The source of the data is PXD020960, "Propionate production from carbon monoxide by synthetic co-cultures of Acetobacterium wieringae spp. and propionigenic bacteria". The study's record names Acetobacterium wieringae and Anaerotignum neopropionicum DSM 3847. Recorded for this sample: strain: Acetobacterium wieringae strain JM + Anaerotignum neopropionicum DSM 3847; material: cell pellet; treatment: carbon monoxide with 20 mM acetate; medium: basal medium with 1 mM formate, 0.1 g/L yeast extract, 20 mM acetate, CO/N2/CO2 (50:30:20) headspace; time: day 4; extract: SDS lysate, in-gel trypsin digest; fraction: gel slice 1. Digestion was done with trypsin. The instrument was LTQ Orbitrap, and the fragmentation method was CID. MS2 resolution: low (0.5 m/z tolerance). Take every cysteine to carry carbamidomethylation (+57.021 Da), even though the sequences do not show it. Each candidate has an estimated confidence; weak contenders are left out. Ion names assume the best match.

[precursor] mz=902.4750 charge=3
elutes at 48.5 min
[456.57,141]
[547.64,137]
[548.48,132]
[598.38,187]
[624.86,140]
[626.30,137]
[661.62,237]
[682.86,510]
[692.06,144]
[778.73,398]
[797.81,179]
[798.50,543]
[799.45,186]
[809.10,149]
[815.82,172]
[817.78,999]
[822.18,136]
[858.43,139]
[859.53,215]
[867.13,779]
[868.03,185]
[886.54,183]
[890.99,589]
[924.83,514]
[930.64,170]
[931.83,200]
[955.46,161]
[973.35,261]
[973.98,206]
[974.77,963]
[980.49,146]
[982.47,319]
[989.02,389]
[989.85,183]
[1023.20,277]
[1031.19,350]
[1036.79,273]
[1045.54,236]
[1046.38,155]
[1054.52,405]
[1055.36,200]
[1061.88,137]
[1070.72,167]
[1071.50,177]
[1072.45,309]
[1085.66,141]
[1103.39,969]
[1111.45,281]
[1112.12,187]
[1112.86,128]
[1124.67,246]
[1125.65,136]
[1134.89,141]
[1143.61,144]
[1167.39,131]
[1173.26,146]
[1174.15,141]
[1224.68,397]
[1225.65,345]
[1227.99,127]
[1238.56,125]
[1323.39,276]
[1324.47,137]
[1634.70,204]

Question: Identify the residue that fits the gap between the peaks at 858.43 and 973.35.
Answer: The peaks are 114.92 apart, matching aspartate (D) with residue mass 115.03.

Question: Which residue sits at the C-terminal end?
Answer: The residue is lysine (K).

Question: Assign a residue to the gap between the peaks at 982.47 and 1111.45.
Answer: Observed difference: 128.98. Matching residue: glutamate (E). Residue mass: 129.04.

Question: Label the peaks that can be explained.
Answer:
798.50: y7
982.47: y9 +AL
1111.45: y10 +E
1224.68: y11 +L
817.78: y15++
867.13: y16++ +V
924.83: y17++ +D
989.02: y18++ +E
1045.54: y19++ +L
1103.39: y20++ +D
1167.39: y21++ +K
778.73: y21+++
859.53: y23+++ +NE
858.43: b7
973.35: b8 +D
1072.45: b9 +V
692.06: b12++ +PNV
797.81: b14++ +VL
1023.20: b18++
1143.61: b20++ +IQ
1054.52: b9-H2O
1070.72: b19-H2O++
799.45: y7 isotope
1055.36: b9-H2O isotope
1225.65: y11 isotope

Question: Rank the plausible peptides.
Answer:
#1 ENEKDLEDVPNVVLEALHIQSVSK (prob. 0.99)